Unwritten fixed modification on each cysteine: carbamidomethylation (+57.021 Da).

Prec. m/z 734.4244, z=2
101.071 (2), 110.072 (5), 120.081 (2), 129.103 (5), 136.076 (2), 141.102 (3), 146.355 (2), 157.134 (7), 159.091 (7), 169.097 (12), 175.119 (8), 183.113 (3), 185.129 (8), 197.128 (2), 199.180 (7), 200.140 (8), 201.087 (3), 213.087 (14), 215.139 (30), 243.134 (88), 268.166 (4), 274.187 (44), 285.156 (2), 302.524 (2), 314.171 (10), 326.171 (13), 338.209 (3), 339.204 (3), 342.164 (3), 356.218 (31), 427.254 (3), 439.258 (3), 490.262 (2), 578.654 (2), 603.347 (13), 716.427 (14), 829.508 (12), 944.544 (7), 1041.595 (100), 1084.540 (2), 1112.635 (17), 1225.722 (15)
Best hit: LELAPDIIITDVR - 99%
Mods: none
Explained intensity: 88%
Cleavages seen: 10 of 12
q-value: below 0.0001
Order not shown by the fragments: L1-E2, T10-D11
Assignments:
101.071 2 n/a
110.072 5 n/a
120.081 2 n/a
129.103 5 n/a
136.076 2 n/a
141.102 3 int AP-CO
146.355 2 n/a
157.134 7 int LA-CO
159.091 7 n/a
169.097 12 int AP
175.119 8 y1
183.113 3 n/a
185.129 8 int LA
197.128 2 n/a
199.180 7 n/a
200.140 8 n/a
201.087 3 n/a
213.087 14 int PD
215.139 30 a2
243.134 88 b2
268.166 4 n/a
274.187 44 y2
285.156 2 n/a
302.524 2 n/a
314.171 10 int ELA
326.171 13 int PDI
338.209 3 b3-H2O
339.204 3 n/a
342.164 3 n/a
356.218 31 b3
427.254 3 b4
439.258 3 int PDII
490.262 2 y4
578.654 2 n/a
603.347 13 y5
716.427 14 y6
829.508 12 y7
944.544 7 y8
1041.595 100 y9
1084.540 2 n/a
1112.635 17 y10
1225.722 15 y11

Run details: The material is from Microbacterium sp. The sample: strain: HG3. Peptides were generated by digestion with trypsin. Instrument | Q Exactive HF.